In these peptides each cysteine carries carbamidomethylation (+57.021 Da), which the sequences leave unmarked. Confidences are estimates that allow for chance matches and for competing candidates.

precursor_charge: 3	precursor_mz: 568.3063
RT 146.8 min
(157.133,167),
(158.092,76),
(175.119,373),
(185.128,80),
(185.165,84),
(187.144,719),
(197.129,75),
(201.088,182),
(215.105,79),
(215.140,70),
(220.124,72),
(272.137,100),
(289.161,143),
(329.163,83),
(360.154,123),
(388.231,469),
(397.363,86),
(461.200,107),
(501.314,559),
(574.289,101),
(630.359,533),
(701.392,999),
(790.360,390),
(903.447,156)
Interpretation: TPFDLTDLVAELVNR - 99%
Mods: none
Elemental formula: C76H123N19O25
Monoisotopic mass: 1701.8938 Da
Precursor error: +1.9 ppm
Cleavages seen: 10 of 14
Source protein: histidine kinase (SPO0188, Q5LWY2)
Observed mass: 1701.897 Da
Peak identities: y6 (701.392), internal LT-CO (187.144), y4 (501.314), y5 (630.359), y3 (388.231), b7 (790.360), y1 (175.119), internal AE (201.088), b8 (903.447), y2 (289.161), internal PFD (360.154), b4 (461.200), b5 (574.289), y2-NH3 (272.137), y1-NH3 (158.092), internal LT-H2O (197.129), internal LT (215.140)

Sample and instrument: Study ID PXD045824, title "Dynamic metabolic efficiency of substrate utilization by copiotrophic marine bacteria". Species in the dataset: Alteromonas macleodii and Ruegeria pomeroyi DSS-3. Sample conditions: strain: DSS-3; material: cells; medium: acetate. The protein sample was treated with trypsin for digestion. MS/MS acquired on Orbitrap Fusion.